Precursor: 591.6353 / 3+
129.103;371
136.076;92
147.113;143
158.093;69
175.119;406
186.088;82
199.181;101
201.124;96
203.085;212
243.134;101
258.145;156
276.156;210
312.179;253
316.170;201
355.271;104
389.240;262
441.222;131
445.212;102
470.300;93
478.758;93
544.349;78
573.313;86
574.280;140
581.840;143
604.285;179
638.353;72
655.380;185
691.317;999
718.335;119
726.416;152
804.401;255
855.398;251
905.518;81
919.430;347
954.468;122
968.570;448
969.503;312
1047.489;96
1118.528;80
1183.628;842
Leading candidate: KLIDGQAQDISYEHR 0.99
Mods: none
Share of listed intensity explained: 48%
Backbone bonds with an ion: 11 of 14
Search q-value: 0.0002
Peaks accounted for: immonium Y at 136.076, y(1)-17 at 158.093, y(1) at 175.119, GQ internal at 186.088, IS internal at 201.124, y(2) at 312.179, b(3) at 355.271, y(3) at 441.222, b(4) at 470.300, y(4) at 604.285, b(6)-17 at 638.353, b(6) at 655.380, y(5) at 691.317, b(7) at 726.416, y(6) at 804.401, y(7) at 919.430, b(9) at 969.503, y(8) at 1047.489, y(9) at 1118.528

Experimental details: The sample was prepared from Streptomyces rimosus subsp. rimosus. Sample details: material: cells. Digestion: trypsin. The spectra were recorded on Q Exactive HF. Charge deconvolution was applied to those fragments whose charge was readable.